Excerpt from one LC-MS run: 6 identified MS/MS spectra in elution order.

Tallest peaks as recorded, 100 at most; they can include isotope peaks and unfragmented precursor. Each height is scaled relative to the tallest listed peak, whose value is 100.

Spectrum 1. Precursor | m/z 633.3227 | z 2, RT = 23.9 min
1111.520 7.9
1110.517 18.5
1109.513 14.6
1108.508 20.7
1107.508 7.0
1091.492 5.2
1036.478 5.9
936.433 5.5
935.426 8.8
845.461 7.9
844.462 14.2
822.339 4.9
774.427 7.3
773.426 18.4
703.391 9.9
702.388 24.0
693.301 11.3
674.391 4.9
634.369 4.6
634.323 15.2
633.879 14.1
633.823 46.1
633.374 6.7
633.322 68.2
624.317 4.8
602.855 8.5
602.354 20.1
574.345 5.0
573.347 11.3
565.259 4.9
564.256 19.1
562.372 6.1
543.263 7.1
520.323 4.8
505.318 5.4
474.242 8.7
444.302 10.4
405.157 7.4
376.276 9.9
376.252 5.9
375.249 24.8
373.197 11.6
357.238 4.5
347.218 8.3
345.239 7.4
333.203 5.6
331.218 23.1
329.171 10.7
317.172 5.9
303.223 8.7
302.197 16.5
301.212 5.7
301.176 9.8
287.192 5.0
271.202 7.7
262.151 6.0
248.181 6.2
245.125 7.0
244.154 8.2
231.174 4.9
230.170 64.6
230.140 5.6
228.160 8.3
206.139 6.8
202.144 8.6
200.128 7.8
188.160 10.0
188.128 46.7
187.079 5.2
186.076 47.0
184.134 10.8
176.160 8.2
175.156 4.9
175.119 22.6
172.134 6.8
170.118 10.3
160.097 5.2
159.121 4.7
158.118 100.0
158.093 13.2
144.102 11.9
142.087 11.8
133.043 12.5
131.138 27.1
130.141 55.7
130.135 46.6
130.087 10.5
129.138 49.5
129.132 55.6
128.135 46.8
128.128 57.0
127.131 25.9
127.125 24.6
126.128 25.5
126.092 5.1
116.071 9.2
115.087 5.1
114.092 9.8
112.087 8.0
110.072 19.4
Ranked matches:
1) (tmt)-TIEEAAC(cam)SR (99%)
Molecular formula: C48[13C]4H89N14[15N]O19S
Backbone bonds with an ion: 8 of 8
Precursor neutral mass: 1264.631 Da
Residues whose order the peaks leave open: none
Annotation: 175.119 (y1) | 262.151 (y2) | 564.256 (y5) | 693.301 (y6) | 822.339 (y7) | 935.426 (y8) | 331.218 (b1) | 444.302 (b2) | 573.347 (b3) | 702.388 (b4) | 773.426 (b5) | 844.462 (b6) | 158.093 (y1-NH3) | 245.125 (y2-NH3) | 405.157 (y3-NH3) | 303.223 (a1) | 674.391 (a4) | 624.317 (p-H2O 2+) | 633.322 (p 2+) | 112.087 (imm(R-NH3)) | 133.043 (imm(C(cam))) | 230.170 (whole tag) | 126.128 (reporter) | 127.125 (reporter) | 127.131 (reporter) | 128.128 (reporter) | 128.135 (reporter) | 129.132 (reporter) | 129.138 (reporter) | 130.135 (reporter) | 130.141 (reporter) | 131.138 (reporter) | 231.174 (whole tag iso1) | 565.259 (y5 iso1) | 633.823 (p 2+ iso1) | 634.323 (p 2+ iso2) | 703.391 (b4 iso1) | 774.427 (b5 iso1) | 845.461 (b6 iso1) | 936.433 (y8 iso1)

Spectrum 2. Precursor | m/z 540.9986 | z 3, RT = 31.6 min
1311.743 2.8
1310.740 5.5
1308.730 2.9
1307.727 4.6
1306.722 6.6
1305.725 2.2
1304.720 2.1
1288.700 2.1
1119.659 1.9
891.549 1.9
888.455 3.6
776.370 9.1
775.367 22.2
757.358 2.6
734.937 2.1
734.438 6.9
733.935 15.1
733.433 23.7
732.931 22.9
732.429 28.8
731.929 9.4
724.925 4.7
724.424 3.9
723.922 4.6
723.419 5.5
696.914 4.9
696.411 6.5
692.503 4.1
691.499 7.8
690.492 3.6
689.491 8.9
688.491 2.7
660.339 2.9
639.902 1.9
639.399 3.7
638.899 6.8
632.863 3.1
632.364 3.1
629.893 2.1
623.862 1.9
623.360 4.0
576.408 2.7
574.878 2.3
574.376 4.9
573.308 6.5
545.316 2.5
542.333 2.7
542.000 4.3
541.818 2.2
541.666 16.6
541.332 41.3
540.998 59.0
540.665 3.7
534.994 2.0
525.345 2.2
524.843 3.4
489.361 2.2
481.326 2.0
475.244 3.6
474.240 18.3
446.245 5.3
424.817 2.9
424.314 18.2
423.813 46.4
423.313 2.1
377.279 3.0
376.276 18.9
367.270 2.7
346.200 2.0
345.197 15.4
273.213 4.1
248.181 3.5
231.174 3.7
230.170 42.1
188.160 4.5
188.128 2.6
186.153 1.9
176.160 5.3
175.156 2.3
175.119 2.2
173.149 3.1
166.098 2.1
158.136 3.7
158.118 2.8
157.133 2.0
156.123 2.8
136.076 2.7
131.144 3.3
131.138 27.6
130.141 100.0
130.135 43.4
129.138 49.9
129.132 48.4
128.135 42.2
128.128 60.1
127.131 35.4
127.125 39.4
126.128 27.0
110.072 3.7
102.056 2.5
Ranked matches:
1) (tmt)-VSEDDLK(tmt)K(tmt) (90%)
Molecular formula: C63[13C]12H128N13[15N]3O22
Backbone bonds with an ion: 5 of 7
Precursor neutral mass: 1619.974 Da
Residues whose order the peaks leave open: V1-E3
Annotation: 376.276 (y1) | 367.270 (y2 2+) | 423.813 (y3 2+) | 481.326 (y4 2+) | 545.316 (b3) | 660.339 (b4) | 775.367 (b5) | 888.455 (b6) | 623.360 (b7 2+) | 757.358 (b5-H2O) | 534.994 (p-H2O 3+) | 540.998 (p 3+) | 102.056 (imm(E)) | 230.170 (whole tag) | 126.128 (reporter) | 127.125 (reporter) | 127.131 (reporter) | 128.128 (reporter) | 128.135 (reporter) | 129.132 (reporter) | 129.138 (reporter) | 130.135 (reporter) | 130.141 (reporter) | 131.138 (reporter) | 131.144 (reporter) | 231.174 (whole tag iso1) | 377.279 (y1 iso1) | 424.314 (y3 2+ iso1) | 424.817 (y3 2+ iso2) | 541.332 (p 3+ iso1) | 541.666 (p 3+ iso2) | 542.000 (p 3+ iso3) | 623.862 (b7 2+ iso1) | 776.370 (b5 iso1)

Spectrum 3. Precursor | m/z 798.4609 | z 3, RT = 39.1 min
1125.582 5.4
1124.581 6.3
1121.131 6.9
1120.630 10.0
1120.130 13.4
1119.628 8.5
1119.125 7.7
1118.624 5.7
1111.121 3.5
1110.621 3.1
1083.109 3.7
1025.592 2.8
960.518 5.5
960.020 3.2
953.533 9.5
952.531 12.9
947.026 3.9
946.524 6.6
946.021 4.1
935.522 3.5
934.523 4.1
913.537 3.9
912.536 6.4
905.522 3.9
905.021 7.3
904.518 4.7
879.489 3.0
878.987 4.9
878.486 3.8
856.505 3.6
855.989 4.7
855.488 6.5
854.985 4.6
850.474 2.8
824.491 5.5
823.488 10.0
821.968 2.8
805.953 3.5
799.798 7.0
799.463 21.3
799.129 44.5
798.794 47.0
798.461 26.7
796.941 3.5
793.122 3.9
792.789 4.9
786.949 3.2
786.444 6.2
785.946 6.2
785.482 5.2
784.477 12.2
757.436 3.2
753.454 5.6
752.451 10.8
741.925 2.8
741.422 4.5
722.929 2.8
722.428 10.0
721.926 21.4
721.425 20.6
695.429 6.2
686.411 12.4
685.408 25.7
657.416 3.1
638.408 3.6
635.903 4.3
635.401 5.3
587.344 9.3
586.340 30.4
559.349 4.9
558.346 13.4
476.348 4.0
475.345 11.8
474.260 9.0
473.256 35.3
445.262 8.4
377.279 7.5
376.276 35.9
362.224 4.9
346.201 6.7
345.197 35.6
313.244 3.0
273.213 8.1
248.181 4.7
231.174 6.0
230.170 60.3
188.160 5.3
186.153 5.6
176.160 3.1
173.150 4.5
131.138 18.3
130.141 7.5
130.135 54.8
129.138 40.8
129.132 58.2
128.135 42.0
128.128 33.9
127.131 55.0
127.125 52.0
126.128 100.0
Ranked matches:
1) (tmt)-DQIVVQK(tmt)GDEAGGYVK(tmt) (99%)
Molecular formula: C98[13C]12H180N23[15N]3O32
Backbone bonds with an ion: 14 of 15
Precursor neutral mass: 2392.361 Da
Residues whose order the peaks leave open: G8-D9
Annotation: 376.276 (y1) | 475.345 (y2) | 638.408 (y3) | 695.429 (y4) | 752.451 (y5) | 823.488 (y6) | 952.531 (y7) | 1124.581 (y9) | 741.422 (y10 2+) | 854.985 (y12 2+) | 904.518 (y13 2+) | 345.197 (b1) | 473.256 (b2) | 586.340 (b3) | 685.408 (b4) | 784.477 (b5) | 912.536 (b6) | 635.401 (b7 2+) | 721.425 (b9 2+) | 785.946 (b10 2+) | 878.486 (b13 2+) | 960.020 (b14 2+) | 934.523 (y7-H2O) | 445.262 (a2) | 558.346 (a3) | 657.416 (a4) | 792.789 (p-NH3 3+) | 798.461 (p 3+) | 230.170 (whole tag) | 126.128 (reporter) | 127.125 (reporter) | 127.131 (reporter) | 128.128 (reporter) | 128.135 (reporter) | 129.132 (reporter) | 129.138 (reporter) | 130.135 (reporter) | 130.141 (reporter) | 131.138 (reporter) | 231.174 (whole tag iso1) | 346.201 (b1 iso1) | 377.279 (y1 iso1) | 474.260 (b2 iso1) | 476.348 (y2 iso1) | 559.349 (a3 iso1) | 587.344 (b3 iso1) | 635.903 (b7 2+ iso1) | 686.411 (b4 iso1) | 721.926 (b9 2+ iso1) | 722.428 (b9 2+ iso2) | 722.929 (b9 2+ iso3) | 741.925 (y10 2+ iso1) | 753.454 (y5 iso1) | 785.482 (b5 iso1) | 786.444 (b10 2+ iso1) | 786.949 (b10 2+ iso2) | 793.122 (p-NH3 3+ iso1) | 798.794 (p 3+ iso1) | 799.129 (p 3+ iso2) | 799.463 (p 3+ iso3) | 824.491 (y6 iso1) | 855.488 (y12 2+ iso1) | 855.989 (y12 2+ iso2) | 878.987 (b13 2+ iso1) | 879.489 (b13 2+ iso2) | 905.021 (y13 2+ iso1) | 905.522 (y13 2+ iso2) | 913.537 (b6 iso1) | 935.522 (y7-H2O iso1) | 953.533 (y7 iso1) | 960.518 (b14 2+ iso1) | 1125.582 (y9 iso1)

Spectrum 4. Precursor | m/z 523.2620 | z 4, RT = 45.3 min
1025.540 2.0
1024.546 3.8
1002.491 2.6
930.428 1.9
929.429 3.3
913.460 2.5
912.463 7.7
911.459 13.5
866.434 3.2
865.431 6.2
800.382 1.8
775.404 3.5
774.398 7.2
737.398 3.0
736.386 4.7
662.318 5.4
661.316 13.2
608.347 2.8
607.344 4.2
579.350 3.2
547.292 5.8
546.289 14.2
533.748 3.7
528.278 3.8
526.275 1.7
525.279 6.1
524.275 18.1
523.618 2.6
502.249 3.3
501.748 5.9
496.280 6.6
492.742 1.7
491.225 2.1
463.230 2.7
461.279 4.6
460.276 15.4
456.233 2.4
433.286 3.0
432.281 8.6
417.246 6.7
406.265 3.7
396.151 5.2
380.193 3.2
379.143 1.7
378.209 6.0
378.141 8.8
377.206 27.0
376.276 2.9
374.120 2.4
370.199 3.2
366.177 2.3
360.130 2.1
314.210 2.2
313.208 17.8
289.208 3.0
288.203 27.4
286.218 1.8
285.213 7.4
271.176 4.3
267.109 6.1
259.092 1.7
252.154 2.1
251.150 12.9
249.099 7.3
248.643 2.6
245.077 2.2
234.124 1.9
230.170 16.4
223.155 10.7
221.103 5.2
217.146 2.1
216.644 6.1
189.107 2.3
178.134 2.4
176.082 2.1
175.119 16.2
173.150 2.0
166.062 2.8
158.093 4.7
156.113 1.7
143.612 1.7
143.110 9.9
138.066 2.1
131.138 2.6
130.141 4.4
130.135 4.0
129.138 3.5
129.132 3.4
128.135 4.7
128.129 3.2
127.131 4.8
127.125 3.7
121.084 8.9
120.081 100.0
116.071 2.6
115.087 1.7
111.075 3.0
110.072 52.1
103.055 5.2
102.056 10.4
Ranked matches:
1) (tmt)-M(ox)FFEEHLHLDEEIR (99%)
Molecular formula: C91[13C]4H141N22[15N]O28S
Backbone bonds with an ion: 11 of 13
Precursor neutral mass: 2089.019 Da
Residues whose order the peaks leave open: F2-E4
Annotation: 175.119 (y1) | 288.203 (y2) | 417.246 (y3) | 546.289 (y4) | 661.316 (y5) | 774.398 (y6) | 911.459 (y7) | 456.233 (y7 2+) | 1024.546 (y8) | 377.206 (b1) | 800.382 (b4) | 929.429 (b5) | 533.748 (b6 2+) | 158.093 (y1-NH3) | 271.176 (y2-NH3) | 528.278 (y4-H2O) | 460.276 (b2-CH4SO) | 607.344 (b3-CH4SO) | 736.386 (b4-CH4SO) | 865.431 (b5-CH4SO) | 1002.491 (b6-CH4SO) | 496.280 (a2) | 223.155 (int(HL-CO)) | 245.077 (int(DE)) | 249.099 (int(EH-H2O)) | 251.150 (int(HL)) | 259.092 (int(EE)) | 267.109 (int(EH)) | 366.177 (int(HLD)) | 374.120 (int(DEE)) | 378.141 (int(EEH-H2O)) | 380.193 (int(EHL)) | 396.151 (int(EEH)) | 102.056 (imm(E)) | 110.072 (imm(H)) | 120.081 (imm(F)) | 230.170 (whole tag) | 127.125 (reporter) | 127.131 (reporter) | 128.129 (reporter) | 128.135 (reporter) | 129.132 (reporter) | 129.138 (reporter) | 130.135 (reporter) | 130.141 (reporter) | 131.138 (reporter) | 111.075 (imm(H) iso1) | 121.084 (imm(F) iso1) | 252.154 (int(HL) iso1) | 289.208 (y2 iso1) | 378.209 (b1 iso1) | 379.143 (int(EEH-H2O) iso1) | 461.279 (b2-CH4SO iso1) | 547.292 (y4 iso1) | 608.347 (b3-CH4SO iso1) | 662.318 (y5 iso1) | 775.404 (y6 iso1) | 866.434 (b5-CH4SO iso1) | 912.463 (y7 iso1) | 913.460 (y7 iso2) | 930.428 (b5 iso1) | 1025.540 (y8 iso1)

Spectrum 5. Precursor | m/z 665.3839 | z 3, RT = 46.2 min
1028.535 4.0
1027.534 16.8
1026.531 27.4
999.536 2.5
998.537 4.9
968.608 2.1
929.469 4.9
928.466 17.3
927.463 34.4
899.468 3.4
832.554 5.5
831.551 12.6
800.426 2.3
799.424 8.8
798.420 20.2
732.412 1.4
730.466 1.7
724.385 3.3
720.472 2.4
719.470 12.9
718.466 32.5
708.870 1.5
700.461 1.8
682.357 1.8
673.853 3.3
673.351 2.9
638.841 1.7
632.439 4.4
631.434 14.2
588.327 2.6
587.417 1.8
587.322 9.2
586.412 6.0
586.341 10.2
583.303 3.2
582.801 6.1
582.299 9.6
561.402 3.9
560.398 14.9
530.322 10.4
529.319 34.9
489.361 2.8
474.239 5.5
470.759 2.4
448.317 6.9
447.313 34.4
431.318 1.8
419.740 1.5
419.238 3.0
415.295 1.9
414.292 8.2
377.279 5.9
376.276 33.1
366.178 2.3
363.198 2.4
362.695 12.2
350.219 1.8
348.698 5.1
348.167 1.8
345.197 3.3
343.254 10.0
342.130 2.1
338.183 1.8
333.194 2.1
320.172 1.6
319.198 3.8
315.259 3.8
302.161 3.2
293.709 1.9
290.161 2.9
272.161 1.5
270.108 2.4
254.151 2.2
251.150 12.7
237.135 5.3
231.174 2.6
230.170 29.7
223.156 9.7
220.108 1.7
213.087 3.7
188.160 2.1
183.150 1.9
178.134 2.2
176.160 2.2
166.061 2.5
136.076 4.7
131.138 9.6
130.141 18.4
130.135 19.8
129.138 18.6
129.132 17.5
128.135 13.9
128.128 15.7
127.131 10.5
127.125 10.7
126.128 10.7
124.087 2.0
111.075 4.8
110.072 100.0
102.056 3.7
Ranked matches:
1) (tmt)-LADGPDEVHLSAIAK(tmt) (99%)
Molecular formula: C83[13C]8H150N20[15N]2O27
Backbone bonds with an ion: 13 of 14
Precursor neutral mass: 1993.130 Da
Residues whose order the peaks leave open: P5-D6
Annotation: 376.276 (y1) | 447.313 (y2) | 560.398 (y3) | 631.434 (y4) | 718.466 (y5) | 831.551 (y6) | 968.608 (y7) | 343.254 (b1) | 414.292 (b2) | 529.319 (b3) | 586.341 (b4) | 798.420 (b6) | 927.463 (b7) | 1026.531 (b8) | 582.299 (b9 2+) | 638.841 (b10 2+) | 682.357 (b11 2+) | 700.461 (y5-H2O) | 673.351 (b11-H2O 2+) | 708.870 (b12-H2O 2+) | 315.259 (a1) | 899.468 (a7) | 998.537 (a8) | 213.087 (int(PD)) | 223.156 (int(HL-CO)) | 237.135 (int(VH)) | 251.150 (int(HL)) | 254.151 (int(LSA-H2O)) | 270.108 (int(DGP)) | 272.161 (int(LSA)) | 320.172 (int(HLS-H2O)) | 338.183 (int(HLS)) | 342.130 (int(PDE)) | 348.167 (int(EVH-H2O)) | 350.219 (int(VHL)) | 366.178 (int(EVH)) | 102.056 (imm(E)) | 110.072 (imm(H)) | 230.170 (whole tag) | 126.128 (reporter) | 127.125 (reporter) | 127.131 (reporter) | 128.128 (reporter) | 128.135 (reporter) | 129.132 (reporter) | 129.138 (reporter) | 130.135 (reporter) | 130.141 (reporter) | 131.138 (reporter) | 111.075 (imm(H) iso1) | 231.174 (whole tag iso1) | 377.279 (y1 iso1) | 415.295 (b2 iso1) | 448.317 (y2 iso1) | 530.322 (b3 iso1) | 561.402 (y3 iso1) | 582.801 (b9 2+ iso1) | 583.303 (b9 2+ iso2) | 632.439 (y4 iso1) | 673.853 (b11-H2O 2+ iso1) | 719.470 (y5 iso1) | 720.472 (y5 iso2) | 799.424 (b6 iso1) | 800.426 (b6 iso2) | 832.554 (y6 iso1) | 928.466 (b7 iso1) | 929.469 (b7 iso2) | 999.536 (a8 iso1) | 1027.534 (b8 iso1) | 1028.535 (b8 iso2)

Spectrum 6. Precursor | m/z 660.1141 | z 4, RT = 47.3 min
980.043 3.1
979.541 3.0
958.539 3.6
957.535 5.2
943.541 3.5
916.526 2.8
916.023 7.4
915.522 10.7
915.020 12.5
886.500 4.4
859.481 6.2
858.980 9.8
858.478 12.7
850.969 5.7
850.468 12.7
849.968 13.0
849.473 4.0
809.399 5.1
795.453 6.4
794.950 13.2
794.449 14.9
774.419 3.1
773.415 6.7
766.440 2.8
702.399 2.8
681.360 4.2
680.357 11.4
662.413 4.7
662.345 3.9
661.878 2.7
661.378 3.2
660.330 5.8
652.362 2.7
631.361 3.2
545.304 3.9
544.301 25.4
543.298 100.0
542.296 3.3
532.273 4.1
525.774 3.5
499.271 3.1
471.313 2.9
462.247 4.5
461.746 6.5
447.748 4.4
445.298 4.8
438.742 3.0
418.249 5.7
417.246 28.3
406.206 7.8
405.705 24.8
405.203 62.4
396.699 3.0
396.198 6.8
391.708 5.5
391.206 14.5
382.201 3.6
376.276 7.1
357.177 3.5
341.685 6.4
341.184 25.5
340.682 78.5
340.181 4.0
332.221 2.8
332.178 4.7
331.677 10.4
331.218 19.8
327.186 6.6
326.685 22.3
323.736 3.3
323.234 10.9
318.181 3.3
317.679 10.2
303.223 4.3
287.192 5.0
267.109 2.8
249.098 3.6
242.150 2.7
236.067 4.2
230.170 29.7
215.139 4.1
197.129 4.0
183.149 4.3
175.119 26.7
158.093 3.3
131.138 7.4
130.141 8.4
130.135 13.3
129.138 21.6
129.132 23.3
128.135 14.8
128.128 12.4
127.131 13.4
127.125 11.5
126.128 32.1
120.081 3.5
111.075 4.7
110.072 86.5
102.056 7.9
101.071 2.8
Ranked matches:
1) (tmt)-TPDHEIQGSK(tmt)EALIQDLER (99%)
Molecular formula: C108[13C]8H191N29[15N]2O38
Backbone bonds with an ion: 12 of 18
Precursor neutral mass: 2636.427 Da
Residues whose order the peaks leave open: P2-D3, G8-E11, I14-Q15, L17-E18
Annotation: 175.119 (y1) | 417.246 (y3) | 532.273 (y4) | 773.415 (y6) | 886.500 (y7) | 957.535 (y8) | 794.449 (y12 2+) | 858.478 (y13 2+) | 915.020 (y14 2+) | 979.541 (y15 2+) | 331.218 (b1) | 543.298 (b3) | 680.357 (b4) | 340.682 (b4 2+) | 809.399 (b5) | 405.203 (b5 2+) | 461.746 (b6 2+) | 525.774 (b7 2+) | 158.093 (y1-NH3) | 849.473 (y13-H2O 2+) | 849.968 (y13-NH3 2+) | 662.345 (b4-H2O) | 331.677 (b4-H2O 2+) | 396.198 (b5-H2O 2+) | 303.223 (a1) | 652.362 (a4) | 242.150 (int(IQ)) | 249.098 (int(HE-H2O)) | 267.109 (int(HE)) | 357.177 (int(IQD)) | 445.298 (int(SK(tmt))) | 631.361 (int(GSK(tmt)E)) | 101.071 (imm(Q)) | 102.056 (imm(E)) | 110.072 (imm(H)) | 230.170 (whole tag) | 126.128 (reporter) | 127.125 (reporter) | 127.131 (reporter) | 128.128 (reporter) | 128.135 (reporter) | 129.132 (reporter) | 129.138 (reporter) | 130.135 (reporter) | 130.141 (reporter) | 131.138 (reporter) | 111.075 (imm(H) iso1) | 332.178 (b4-H2O 2+ iso1) | 332.221 (b1 iso1) | 341.184 (b4 2+ iso1) | 341.685 (b4 2+ iso2) | 396.699 (b5-H2O 2+ iso1) | 405.705 (b5 2+ iso1) | 406.206 (b5 2+ iso2) | 418.249 (y3 iso1) | 462.247 (b6 2+ iso1) | 544.301 (b3 iso1) | 545.304 (b3 iso2) | 681.360 (b4 iso1) | 774.419 (y6 iso1) | 794.950 (y12 2+ iso1) | 795.453 (y12 2+ iso2) | 850.468 (y13-NH3 2+ iso1) | 850.969 (y13-NH3 2+ iso2) | 858.980 (y13 2+ iso1) | 859.481 (y13 2+ iso2) | 915.522 (y14 2+ iso1) | 916.023 (y14 2+ iso2) | 916.526 (y14 2+ iso3) | 958.539 (y8 iso1) | 980.043 (y15 2+ iso1)

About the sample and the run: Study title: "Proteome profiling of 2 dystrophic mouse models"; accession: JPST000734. Organism(s): Mus musculus. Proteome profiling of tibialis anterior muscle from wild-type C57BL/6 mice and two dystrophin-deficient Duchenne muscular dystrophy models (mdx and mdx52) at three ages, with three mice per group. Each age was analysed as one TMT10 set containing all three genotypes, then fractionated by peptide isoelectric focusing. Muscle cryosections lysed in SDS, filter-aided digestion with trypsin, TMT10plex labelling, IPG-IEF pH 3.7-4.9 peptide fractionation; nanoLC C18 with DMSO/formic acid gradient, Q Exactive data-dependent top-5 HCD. Conditions of this sample: strain: C57BL/6 background; material: tibialis anterior muscle; health: mixed: healthy and Duchenne muscular dystrophy models; time: 16 weeks of age; multiplexed genotypes: wild type, mdx, mdx52 (3 mice each); fraction: IEF fraction 48. Proteins were proteolysed with trypsin. Fragmentation was carried out by HCD, with Q Exactive as the instrument.